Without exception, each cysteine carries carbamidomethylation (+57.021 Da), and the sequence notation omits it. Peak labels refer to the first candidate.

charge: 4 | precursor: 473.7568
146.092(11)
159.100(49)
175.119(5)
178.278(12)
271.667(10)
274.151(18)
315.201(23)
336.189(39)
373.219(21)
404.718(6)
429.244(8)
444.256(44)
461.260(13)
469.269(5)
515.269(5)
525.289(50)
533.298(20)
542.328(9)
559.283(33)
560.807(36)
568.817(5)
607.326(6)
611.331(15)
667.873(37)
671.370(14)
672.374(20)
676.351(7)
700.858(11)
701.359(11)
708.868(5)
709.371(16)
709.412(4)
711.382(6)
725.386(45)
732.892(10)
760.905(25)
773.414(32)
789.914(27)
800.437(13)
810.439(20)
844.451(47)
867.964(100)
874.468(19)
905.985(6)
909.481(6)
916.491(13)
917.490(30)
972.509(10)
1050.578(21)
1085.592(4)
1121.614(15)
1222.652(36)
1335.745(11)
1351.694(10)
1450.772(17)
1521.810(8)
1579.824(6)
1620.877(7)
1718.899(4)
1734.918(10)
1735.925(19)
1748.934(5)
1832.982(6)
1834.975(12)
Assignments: {"146.09": "c1", "159.10": "z1", "175.12": "y1", "271.67": "z4^2", "274.15": "c2", "315.20": "z2", "336.19": "z5^2", "373.22": "c3", "404.72": "z6^2", "429.24": "z3", "444.26": "c4", "461.26": "z7^2", "525.29": "z8^2", "542.33": "z4", "559.28": "c5", "560.81": "z9^2", "611.33": "z10^2", "667.87": "z11^2", "671.37": "z5", "672.37": "z5+1", "676.35": "c12^2", "725.39": "z12^2", "732.89": "c13^2", "760.91": "z13^2", "773.41": "c7", "789.91": "c14^2", "810.44": "z14^2", "844.45": "c8", "867.96": "c15^2", "874.47": "z15^2", "972.51": "c9", "1050.58": "z8+1", "1085.59": "c10", "1121.61": "z9+1", "1222.65": "c11", "1335.75": "z11+1", "1351.69": "c12", "1450.77": "z12+1", "1521.81": "z13+1", "1620.88": "z14+1", "1734.92": "c15", "1735.93": "c15 iso1", "1748.93": "z15+1"}
Call: QQVADLTAQLHELNRR
Match confidence: 0.99
Modifications: none
Precursor error: -2.3 ppm
Matched intensity: 83%
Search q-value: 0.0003
Protein: Disheveled-associated activator of morphogenesis 1 (Daam1, Q8BPM0)
Protein's organism: Mus musculus
Observed mass: 1890.998 Da
Residues whose order the peaks leave open: none

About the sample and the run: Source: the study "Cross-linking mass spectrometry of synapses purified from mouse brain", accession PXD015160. The sample was prepared from Mus musculus. Protein digestion was performed with trypsin. MS2 spectra: ETD, acquired on LTQ Orbitrap.